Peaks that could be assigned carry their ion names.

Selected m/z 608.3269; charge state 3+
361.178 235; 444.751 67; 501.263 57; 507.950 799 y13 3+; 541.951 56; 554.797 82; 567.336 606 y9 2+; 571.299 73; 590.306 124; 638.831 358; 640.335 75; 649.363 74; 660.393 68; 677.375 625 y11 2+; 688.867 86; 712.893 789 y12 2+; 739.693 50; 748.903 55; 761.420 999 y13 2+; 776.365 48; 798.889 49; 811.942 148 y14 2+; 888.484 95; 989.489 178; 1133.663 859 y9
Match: AETPAGYPC(cam)IR(me)PIHVK [very low, 35%] / other [moderate, 65%]

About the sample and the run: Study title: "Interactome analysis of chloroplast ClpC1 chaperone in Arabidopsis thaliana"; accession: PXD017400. Sample origin: Arabidopsis thaliana. Conditions of this sample: material: rosette leaf, StrepTactin affinity eluate. Cleaved with trypsin. Acquisition instrument: Q Exactive.